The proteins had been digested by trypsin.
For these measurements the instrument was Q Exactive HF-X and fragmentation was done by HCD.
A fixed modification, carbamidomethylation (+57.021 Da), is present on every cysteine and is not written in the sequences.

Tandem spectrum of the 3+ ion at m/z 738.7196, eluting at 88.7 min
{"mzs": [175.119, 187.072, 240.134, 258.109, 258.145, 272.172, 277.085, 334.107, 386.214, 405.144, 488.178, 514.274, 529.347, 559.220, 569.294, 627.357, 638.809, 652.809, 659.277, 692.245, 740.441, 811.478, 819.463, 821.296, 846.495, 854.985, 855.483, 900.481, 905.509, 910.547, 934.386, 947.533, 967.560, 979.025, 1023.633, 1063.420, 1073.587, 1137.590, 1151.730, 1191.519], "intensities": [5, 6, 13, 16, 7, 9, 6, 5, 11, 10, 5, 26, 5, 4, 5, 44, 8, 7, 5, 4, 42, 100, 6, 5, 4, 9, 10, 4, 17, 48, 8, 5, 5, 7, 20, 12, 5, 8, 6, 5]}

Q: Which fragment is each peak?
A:
175.119: y1
272.172: y2
386.214: y3
514.274: y4
627.357: y5
740.441: y6
811.478: y7
910.547: y8
1023.633: y9
1151.730: y10
819.463: y14²⁺
854.985: y15²⁺
905.509: y16²⁺
979.025: y17²⁺
258.109: b3
405.144: b4
821.296: b8
934.386: b9
1063.420: b10
1191.519: b11
652.809: b12²⁺
488.178: b5-H2O
559.220: b6-H2O
187.072: internal GE
240.134: internal EK-H2O
258.145: internal EK
277.085: internal EM[Oxidation]
334.107: internal GEM[Oxidation]
855.483: y15²⁺ isotope

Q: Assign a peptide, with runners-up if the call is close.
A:
1) AGEM[Oxidation]TADEIEKLVAIIQNPR (secure)

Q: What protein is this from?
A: 40S ribosomal protein S18 (Esi_0174_0006, D8LGL2), residues 96 to 115.